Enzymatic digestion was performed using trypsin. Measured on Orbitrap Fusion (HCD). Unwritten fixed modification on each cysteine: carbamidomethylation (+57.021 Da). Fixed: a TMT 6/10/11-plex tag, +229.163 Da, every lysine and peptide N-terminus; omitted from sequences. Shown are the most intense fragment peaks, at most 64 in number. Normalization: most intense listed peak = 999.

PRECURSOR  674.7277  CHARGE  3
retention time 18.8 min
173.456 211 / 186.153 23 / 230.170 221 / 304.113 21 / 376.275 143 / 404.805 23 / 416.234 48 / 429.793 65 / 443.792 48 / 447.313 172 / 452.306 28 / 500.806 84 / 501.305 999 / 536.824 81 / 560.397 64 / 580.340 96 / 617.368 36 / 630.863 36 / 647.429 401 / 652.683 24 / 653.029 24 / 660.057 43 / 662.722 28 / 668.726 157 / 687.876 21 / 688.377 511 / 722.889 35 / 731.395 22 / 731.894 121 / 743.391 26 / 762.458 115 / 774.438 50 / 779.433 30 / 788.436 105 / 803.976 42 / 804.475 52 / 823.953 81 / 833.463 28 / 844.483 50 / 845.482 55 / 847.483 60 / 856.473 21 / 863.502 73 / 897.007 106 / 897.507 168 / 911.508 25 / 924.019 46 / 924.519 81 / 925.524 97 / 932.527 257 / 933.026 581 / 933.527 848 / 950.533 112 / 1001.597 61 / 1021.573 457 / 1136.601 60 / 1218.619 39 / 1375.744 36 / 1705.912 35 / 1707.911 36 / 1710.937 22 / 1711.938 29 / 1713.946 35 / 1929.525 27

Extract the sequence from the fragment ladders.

In neutral form, the 3+ precursor at m/z 674.7277 has a mass of 2021.161 Da.

y ions in order from the C-terminus, measured from water plus a proton (19.018):
y1 376.275: +357.257 = K(+229.16)
y2 447.313: +71.038 = A
y3 560.397: +113.084 = L/I
y4 647.429: +87.032 = S
y5 762.458: +115.029 = D
y6 863.502: +101.044 = T
y7 950.533: +87.031 = S
y8 1021.573: +71.040 = A
y9 1136.601: +115.028 = tentatively D
Remaining mass between the last y ion and MH+: 885.57 = an unresolved gap

Take a proton (1.007) as the start and read the b series from the N-terminus:
b? 416.234: +415.227 = perhaps W, or A + D, or E + G, after taking off the terminal +229.16 (order unknown)
b? 1001.597: +585.363 = an unresolved gap
b? 1375.744: +374.147 = an unresolved gap

Given the precursor mass, the b ion at 416.234 and the y ion at 1136.601 break bonds that are 470.34 apart: perhaps K(+229.16) + L/I (order unknown)

The steps fix [gap 415.227][gap 470.34][gap 115.028]ASTDSLAK, where a mass stands for residues that they leave open. Read L as L or I.

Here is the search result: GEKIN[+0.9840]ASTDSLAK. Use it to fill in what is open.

- [+229.1629]-GE: calculated 415.227, observed 415.227
- K[+229.1629]I: calculated 470.342, observed 470.34
- N[+0.9840]: calculated 115.027, observed 115.028
Calculated mass 2021.161 Da; observed 2021.161 Da.

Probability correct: 99%
Fragment ions:
376.275: y1
447.313: y2
560.397: y3
647.429: y4
762.458: y5
863.502: y6
950.533: y7
1021.573: y8
1136.601: y9
803.976: y11 2+
416.234: b2
443.792: b4 2+
1001.597: b5
501.305: b5 2+
536.824: b6 2+
580.340: b7 2+
630.863: b8 2+
1375.744: b9
688.377: b9 2+
731.894: b10 2+
788.436: b11 2+
823.953: b12 2+
932.527: y7-H2O
722.889: b10-H2O 2+
779.433: b11-H2O 2+
668.726: precursor-H2O 3+
304.113: internal-STD
230.170: cleaved tag
804.475: y11 2+ iso1